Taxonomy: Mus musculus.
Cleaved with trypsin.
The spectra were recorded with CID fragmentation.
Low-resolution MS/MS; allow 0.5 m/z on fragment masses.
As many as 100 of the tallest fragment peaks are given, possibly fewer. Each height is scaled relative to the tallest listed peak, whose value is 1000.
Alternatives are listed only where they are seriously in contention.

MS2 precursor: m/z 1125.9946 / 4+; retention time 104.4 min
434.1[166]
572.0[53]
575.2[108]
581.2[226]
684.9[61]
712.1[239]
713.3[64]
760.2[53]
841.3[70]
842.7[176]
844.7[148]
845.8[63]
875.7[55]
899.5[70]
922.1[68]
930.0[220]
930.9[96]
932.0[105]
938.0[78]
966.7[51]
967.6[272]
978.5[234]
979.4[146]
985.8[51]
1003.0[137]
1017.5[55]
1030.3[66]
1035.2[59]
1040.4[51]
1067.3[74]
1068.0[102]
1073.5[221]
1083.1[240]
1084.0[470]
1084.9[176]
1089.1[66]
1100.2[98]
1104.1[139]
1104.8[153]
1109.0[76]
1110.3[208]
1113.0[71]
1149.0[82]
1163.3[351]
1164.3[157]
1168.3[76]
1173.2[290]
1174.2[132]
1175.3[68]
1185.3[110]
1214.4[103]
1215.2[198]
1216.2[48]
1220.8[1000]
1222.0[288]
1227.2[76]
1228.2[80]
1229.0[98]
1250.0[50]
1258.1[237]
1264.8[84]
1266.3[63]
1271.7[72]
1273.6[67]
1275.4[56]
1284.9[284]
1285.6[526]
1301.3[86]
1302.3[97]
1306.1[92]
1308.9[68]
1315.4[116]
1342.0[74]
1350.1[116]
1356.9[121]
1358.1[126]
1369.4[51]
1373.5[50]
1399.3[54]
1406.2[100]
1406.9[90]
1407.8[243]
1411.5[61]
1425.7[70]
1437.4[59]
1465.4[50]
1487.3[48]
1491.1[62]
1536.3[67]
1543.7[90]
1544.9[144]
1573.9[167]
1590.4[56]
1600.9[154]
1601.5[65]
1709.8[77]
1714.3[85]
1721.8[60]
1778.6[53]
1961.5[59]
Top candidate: [TMT6plex]-EGVMEFLLANHPLDC[Carbamidomethyl]PIC[Carbamidomethyl]DQGGEC[Carbamidomethyl]DLQDQSMMFGSDR
Conf.: almost certain
Mods: a TMT 6/10/11-plex tag on the N-terminus, carbamidomethylation on C15, carbamidomethylation on C18 and carbamidomethylation on C24
Precursor mass error: +0.7 ppm
Matched intensity: 35%
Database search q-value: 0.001
Organism: Mus musculus
Neutral mass: 4499.949 Da
Peaks accounted for:
434.1 → y4
581.2 → y5
712.1 → y6
922.1 → b6
930.0 → y8
930.9 → y8 isotope
966.7 → y17 2+
978.5 → b15 2+
1035.2 → b7
1084.0 → b17 2+
1163.3 → b18 2+
1168.3 → y20 2+
1173.2 → y10
1174.2 → y10 isotope
1220.8 → b19 2+
1273.6 → y22 2+
1284.9 → b20 2+
1301.3 → y11
1315.4 → b10-H2O
1342.0 → b22 2+
1406.9 → b23 2+
1600.9 → b26 2+